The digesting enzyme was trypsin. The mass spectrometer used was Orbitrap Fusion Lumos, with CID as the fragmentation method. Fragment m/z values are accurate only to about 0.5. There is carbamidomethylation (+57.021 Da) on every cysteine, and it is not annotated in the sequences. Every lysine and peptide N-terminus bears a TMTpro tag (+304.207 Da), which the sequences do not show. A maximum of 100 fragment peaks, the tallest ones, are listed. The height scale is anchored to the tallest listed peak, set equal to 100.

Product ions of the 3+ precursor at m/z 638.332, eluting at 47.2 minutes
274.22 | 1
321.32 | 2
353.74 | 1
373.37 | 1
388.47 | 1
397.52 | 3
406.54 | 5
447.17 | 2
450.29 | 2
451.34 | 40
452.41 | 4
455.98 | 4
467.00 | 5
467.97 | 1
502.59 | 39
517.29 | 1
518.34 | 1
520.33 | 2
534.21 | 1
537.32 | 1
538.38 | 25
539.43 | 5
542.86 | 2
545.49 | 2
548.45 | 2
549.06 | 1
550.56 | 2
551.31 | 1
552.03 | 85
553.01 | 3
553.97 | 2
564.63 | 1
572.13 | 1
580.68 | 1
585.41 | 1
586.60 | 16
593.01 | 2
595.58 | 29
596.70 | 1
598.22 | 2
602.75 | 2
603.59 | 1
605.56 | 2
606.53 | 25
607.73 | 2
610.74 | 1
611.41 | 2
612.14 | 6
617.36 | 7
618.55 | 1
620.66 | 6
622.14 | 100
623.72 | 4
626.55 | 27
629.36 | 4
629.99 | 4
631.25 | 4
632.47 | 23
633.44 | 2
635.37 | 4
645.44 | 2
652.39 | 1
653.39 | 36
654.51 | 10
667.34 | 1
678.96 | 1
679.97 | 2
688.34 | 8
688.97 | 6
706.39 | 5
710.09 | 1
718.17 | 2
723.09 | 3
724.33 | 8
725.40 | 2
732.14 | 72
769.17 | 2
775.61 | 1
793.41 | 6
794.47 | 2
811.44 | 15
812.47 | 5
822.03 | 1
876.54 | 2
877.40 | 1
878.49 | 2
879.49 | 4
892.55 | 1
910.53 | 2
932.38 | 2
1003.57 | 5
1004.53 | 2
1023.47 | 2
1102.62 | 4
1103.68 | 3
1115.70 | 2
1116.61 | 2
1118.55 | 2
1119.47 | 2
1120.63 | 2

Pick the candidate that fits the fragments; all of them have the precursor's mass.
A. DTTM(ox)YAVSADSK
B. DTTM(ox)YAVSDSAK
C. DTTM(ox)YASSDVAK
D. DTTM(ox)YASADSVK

Option A: DTTM(ox)YAVSADSK.

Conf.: 99%
Fragment matches:
451.34  y1
452.41  y1 13C
455.98  y6++
502.59  b6++
520.33  y2-H2O
538.38  y2
539.43  y2 13C
542.86  b7-H2O++
552.03  b7++
586.60  b8-H2O++
595.58  b8++
622.14  b9-H2O++ or b3
632.47  prec-H2O+++
635.37  y3-H2O
653.39  y3
654.51  y3 13C
706.39  y4-H2O
724.33  y4
725.40  y4 13C
732.14  b11++
793.41  y5-H2O
811.44  y5
812.47  y5 13C
910.53  y6
1003.57  b6
1004.53  b6 13C
1102.62  b7
1103.68  b7 13C